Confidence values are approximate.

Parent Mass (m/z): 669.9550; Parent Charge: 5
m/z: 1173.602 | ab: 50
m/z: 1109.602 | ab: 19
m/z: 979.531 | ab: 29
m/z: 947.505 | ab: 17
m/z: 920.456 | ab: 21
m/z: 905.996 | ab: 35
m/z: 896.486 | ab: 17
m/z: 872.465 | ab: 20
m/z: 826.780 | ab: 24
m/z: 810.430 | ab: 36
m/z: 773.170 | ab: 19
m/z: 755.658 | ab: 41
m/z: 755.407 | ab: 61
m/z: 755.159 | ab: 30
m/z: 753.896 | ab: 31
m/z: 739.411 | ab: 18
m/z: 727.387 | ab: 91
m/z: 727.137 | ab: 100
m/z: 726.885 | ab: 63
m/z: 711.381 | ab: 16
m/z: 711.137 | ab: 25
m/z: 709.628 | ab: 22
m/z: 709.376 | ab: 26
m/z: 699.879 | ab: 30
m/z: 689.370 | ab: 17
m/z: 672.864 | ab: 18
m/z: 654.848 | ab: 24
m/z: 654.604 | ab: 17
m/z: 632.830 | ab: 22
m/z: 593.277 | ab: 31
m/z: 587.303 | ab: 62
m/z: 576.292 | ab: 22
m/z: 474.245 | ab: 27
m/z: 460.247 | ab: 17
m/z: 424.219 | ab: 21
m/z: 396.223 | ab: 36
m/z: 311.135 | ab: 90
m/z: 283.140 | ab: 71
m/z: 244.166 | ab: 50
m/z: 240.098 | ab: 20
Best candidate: EGAAIAFAHGLNVHFGLIEPKPGVDVIM[Oxidation]MAPK (prob. 0.45) or EGAAIAFAHGLNVHFGLIEPKPGVDVIMM[Oxidation]APK (prob. 0.40)
Source protein: Ketol-acid reductoisomerase (NADP(+)) (ilvC, A1B2W3); Location: 100-131; Precursor neutral mass: 3344.739 Da
Annotation (first sequence): 311.14 = b4-H2O, 587.30 = y11++, 244.17 = y2, 1173.60 = y11, 906.00 = y17++, 593.28 = y5, 699.88 = y13++, 979.53 = y18++, 826.78 = y23+++, 424.22 = b5-H2O, 920.46 = y8, 872.47 = y24+++, 240.10 = b3-H2O, 1109.60 = y11-CH4SO

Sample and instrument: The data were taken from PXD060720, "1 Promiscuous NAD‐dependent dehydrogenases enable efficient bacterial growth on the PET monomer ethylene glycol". The biological source of the sample is Paracoccus denitrificans SD1. Conditions of this sample: material: cells. The enzyme used for digestion was trypsin. Spectra from Orbitrap Exploris 480, fragmentation method HCD.